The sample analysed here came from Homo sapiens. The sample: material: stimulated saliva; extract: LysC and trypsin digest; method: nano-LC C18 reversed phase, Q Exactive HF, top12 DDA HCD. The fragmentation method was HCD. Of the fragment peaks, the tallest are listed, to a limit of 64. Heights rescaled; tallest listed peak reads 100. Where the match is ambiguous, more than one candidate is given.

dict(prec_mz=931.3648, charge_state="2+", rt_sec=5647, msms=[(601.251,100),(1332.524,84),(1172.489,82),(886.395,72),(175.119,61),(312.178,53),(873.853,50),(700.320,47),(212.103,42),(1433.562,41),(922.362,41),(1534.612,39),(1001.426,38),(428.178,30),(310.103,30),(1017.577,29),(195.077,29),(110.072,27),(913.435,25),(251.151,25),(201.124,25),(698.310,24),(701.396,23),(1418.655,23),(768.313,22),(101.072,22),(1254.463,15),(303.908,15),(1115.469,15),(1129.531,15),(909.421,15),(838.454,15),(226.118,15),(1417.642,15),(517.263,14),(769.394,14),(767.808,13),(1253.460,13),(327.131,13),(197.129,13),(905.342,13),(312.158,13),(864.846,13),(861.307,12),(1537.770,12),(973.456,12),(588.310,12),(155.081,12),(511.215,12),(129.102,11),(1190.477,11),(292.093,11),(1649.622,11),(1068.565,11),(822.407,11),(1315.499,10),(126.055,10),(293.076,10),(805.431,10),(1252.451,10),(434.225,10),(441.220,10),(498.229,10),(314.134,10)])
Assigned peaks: immonium H 110.07; y1 175.12; b2-NH3 195.08; b2 212.10; b3-NH3 310.10; y2 312.18; int PDT 314.13; b3 327.13; b4 428.18; y3 441.22; b5-H2O 511.22; y4 601.25; y5 700.32; y12^2 767.81; y12^2 13C 768.31; y14-H2O^2 864.85; y14^2 873.85; y6 886.40; precursor-NH3^2 922.36; y7 1001.43; y8 1115.47; y9 1172.49; y10-NH3 1315.50; y10 1332.52; y11 1433.56; y12 1534.61
Putative peptide: NPDTTC(+57.02)GNDWVC(+57.02)EHR picked at isotope +1 (prob. 90%)
Bonds covered: 14 of 14